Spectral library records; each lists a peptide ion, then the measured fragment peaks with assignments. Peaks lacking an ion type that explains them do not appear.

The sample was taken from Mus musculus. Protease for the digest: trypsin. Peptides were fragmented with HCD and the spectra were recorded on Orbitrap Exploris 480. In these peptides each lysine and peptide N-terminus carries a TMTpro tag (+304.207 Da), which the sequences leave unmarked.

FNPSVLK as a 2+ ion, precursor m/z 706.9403
<pre>
• 266.149   44 = internal PSV-H2O
• 284.160   64 = internal PSV
• 305.213   314 = cleaved tag
• 397.243   45 = internal PSVL
• 451.318   550 = y1
• 452.281   521 = b1
• 538.329   189 = a2
• 564.402   586 = y2
• 566.324   999 = b2
• 663.377   76 = b3
• 663.470   184 = y3
• 698.428   53 = prec-NH3++
• 722.412   82 = a4
• 732.398   82 = b4-H2O
• 750.409   267 = b4
• 750.503   147 = y4
• 821.484   139 = a5
• 831.465   104 = b5-H2O
• 847.555   877 = y5
• 849.477   317 = b5
• 961.596   226 = y6
• 962.560   155 = b6
</pre>
ID confidence: 99%

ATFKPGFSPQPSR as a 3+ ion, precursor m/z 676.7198
<pre>
• 175.118   234 = y1
• 305.213   271 = cleaved tag
• 342.175   186 = y3-NH3
• 348.255   78 = a1
• 359.202   205 = y3
• 376.250   172 = b1
• 477.297   132 = b2
• 528.836   278 = b4++
• 584.312   185 = y5
• 605.873   79 = b6++
• 614.289   65 = internal PGFSPQ
• 671.344   195 = y6
• 722.923   104 = b8++
• 818.413   54 = y7
• 826.954   106 = y12++
• 875.434   113 = y8
• 954.475   81 = y9-H2O
• 955.460   115 = y9-NH3
• 972.485   999 = y9
• 1404.790   78 = y10
</pre>
ID confidence: 99%

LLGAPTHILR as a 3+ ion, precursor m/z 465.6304
<pre>
• 175.118   307 = y1
• 223.154   79 = internal HI-CO
• 239.113   103 = internal TH
• 251.150   108 = internal HI
• 269.676   156 = y4++
• 288.202   188 = y2
• 305.213   179 = cleaved tag
• 320.200   74 = y5++
• 368.726   208 = y6++
• 390.302   230 = a1
• 401.286   392 = y3
• 418.297   723 = b1
• 531.381   196 = b2
• 538.344   485 = y4
• 588.402   999 = b3
• 631.445   149 = a4
• 639.392   412 = y5
• 659.439   364 = b4
• 736.444   395 = y6
• 864.500   163 = y8
</pre>
ID confidence: 99%